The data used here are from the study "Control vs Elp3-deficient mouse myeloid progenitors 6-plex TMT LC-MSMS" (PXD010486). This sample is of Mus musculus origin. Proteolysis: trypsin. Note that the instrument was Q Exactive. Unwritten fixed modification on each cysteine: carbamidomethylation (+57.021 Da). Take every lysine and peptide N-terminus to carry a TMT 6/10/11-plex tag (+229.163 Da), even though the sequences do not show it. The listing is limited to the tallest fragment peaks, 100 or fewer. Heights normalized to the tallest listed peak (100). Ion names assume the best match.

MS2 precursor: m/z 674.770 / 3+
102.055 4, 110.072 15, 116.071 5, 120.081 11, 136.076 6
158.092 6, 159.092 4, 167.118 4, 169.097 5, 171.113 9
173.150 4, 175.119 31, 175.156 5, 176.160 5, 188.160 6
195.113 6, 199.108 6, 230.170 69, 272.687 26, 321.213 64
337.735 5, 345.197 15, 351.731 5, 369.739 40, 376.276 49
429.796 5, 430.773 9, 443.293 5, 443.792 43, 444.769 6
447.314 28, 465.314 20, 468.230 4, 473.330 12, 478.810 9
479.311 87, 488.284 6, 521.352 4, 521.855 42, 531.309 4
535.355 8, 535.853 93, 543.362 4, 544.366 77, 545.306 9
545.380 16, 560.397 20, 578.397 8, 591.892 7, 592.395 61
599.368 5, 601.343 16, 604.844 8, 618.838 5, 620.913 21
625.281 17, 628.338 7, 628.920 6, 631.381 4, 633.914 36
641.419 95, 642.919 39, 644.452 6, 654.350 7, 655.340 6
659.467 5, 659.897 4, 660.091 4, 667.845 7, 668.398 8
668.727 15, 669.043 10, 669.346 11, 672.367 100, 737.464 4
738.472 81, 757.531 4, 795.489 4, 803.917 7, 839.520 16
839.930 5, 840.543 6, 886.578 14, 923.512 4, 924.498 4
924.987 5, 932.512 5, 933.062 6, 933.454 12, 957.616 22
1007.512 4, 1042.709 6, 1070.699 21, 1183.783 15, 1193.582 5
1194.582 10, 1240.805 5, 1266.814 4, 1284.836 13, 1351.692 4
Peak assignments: [(102.055, "immonium E"), (167.118, "int(PP-CO)"), (169.097, "int(PA)"), (171.113, "int(TP-CO)"), (195.113, "int(PP)"), (199.108, "int(TP)"), (230.170, "tag ion"), (272.687, "y3 2+"), (321.213, "y4 2+"), (369.739, "y5 2+"), (376.276, "y1"), (443.792, "b4 2+"), (447.314, "y2"), (479.311, "b5 2+"), (535.853, "b6 2+"), (544.366, "y3"), (592.395, "b7 2+"), (633.914, "b8-H2O 2+"), (641.419, "y4"), (642.919, "b8 2+"), (644.452, "b2"), (738.472, "y5"), (757.531, "b3"), (839.520, "y6"), (886.578, "b4"), (957.616, "b5"), (1042.709, "a6"), (1070.699, "b6"), (1183.783, "b7"), (1266.814, "b8-H2O"), (1284.836, "b8")]
Match: GKLEAIITPPPAK [confident]
Chemical formula: C86[13C]12H167N18[15N]3O23
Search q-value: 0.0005
Protein match: Core histone macro-H2A.1 (Macroh2a1, Q9QZQ8)
Protein's organism: Mus musculus
Order not shown by the fragments: G1-K2